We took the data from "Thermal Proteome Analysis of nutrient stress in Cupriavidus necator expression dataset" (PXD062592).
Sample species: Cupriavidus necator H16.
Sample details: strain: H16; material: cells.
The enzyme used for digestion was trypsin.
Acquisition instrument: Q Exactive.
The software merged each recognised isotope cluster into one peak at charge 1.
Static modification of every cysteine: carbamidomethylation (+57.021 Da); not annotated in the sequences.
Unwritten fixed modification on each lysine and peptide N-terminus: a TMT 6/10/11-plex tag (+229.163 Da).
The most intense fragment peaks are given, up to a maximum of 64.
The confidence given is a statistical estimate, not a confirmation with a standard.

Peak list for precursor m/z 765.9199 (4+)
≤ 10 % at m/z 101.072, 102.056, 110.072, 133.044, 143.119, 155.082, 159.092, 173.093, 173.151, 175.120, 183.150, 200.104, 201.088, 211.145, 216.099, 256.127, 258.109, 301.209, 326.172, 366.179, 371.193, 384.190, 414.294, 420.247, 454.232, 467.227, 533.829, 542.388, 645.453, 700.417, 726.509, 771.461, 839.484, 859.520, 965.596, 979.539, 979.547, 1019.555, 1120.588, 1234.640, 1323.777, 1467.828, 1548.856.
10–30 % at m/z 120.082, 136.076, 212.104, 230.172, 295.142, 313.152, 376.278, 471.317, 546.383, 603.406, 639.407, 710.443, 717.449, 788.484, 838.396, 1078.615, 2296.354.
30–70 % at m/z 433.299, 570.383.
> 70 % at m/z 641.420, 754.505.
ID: ALGVALPNTATAQELFNTCAANGLGK
Confidence in the match: secure, 99%
Competing matches: -
Modifications: only the fixed ones
Mass error: +0.8 ppm
Share of listed intensity explained: 76%
Cleavages seen: 16 of 25
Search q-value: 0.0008
Species: Cupriavidus necator
Measured neutral mass: 3059.650 Da
Order not shown by the fragments: P7-N8, T9-F16, N17-T18
Marked peaks:
| m/z | ion |
|---|---|
| 101.072 | Q immonium |
| 102.056 | E immonium |
| 120.082 | F immonium |
| 133.044 | C(cam) immonium |
| 155.082 | TA-H2O internal |
| 173.093 | TA internal |
| 183.150 | LP-CO internal |
| 200.104 | AQ internal |
| 211.145 | LP internal |
| 212.104 | PN internal |
| 216.099 | NT internal |
| 230.172 | tag ion |
| 258.109 | QE internal |
| 295.142 | PNT-H2O internal |
| 301.209 | b1 |
| 313.152 | PNT internal |
| 371.193 | QEL internal |
| 376.278 | y1 |
| 384.190 | PNTA internal |
| 414.294 | b2 |
| 433.299 | y2 |
| 471.317 | b3 |
| 542.388 | a4 |
| 546.383 | y3 |
| 570.383 | b4 |
| 603.406 | y4 |
| 641.420 | b5 |
| 700.417 | y5-NH3 |
| 717.449 | y5 |
| 726.509 | a6 |
| 754.505 | b6 |
| 771.461 | y6-NH3 |
| 788.484 | y6 |
| 859.520 | y7 |
| 965.596 | b8 |
| 1019.555 | y8 |
| 1234.640 | y10 |
| 1548.856 | b14-H2O |